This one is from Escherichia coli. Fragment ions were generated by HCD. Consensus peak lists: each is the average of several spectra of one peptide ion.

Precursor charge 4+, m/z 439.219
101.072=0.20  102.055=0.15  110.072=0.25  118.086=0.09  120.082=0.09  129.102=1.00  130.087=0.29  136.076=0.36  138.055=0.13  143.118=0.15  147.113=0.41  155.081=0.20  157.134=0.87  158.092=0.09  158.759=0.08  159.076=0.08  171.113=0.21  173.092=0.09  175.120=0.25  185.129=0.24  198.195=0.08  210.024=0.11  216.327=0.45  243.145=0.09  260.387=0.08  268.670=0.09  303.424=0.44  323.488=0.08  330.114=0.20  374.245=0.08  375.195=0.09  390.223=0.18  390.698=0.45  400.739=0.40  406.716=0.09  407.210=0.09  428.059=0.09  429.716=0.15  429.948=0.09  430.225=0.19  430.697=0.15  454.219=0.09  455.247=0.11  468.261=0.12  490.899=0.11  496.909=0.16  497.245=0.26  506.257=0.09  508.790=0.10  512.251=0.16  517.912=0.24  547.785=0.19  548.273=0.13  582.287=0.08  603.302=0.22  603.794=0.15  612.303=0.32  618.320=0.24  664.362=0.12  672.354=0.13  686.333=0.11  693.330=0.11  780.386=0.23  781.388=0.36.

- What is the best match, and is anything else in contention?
    ALQAM(ox)EANKYDEARK, probability 99%

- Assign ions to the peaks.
  101.072 (imm. Q); 102.055 (imm. E); 129.102 (y1-H2O); 130.087 (y1-NH3); 136.076 (imm. Y); 147.113 (y1); 157.134 (a2); 185.129 (b2); 243.145 (y4-H2O 2+); 374.245 (y3); 455.247 (y7 2+); 547.785 (y9 2+); 603.302 (y10-H2O 2+); 603.794 (y10-NH3 2+); 612.303 (y10 2+); 618.320 (y5); 781.388 (y6)

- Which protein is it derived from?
  Beta-barrel assembly-enhancing protease (bepA, P66948), residues 316 to 330.

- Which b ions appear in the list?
  b2.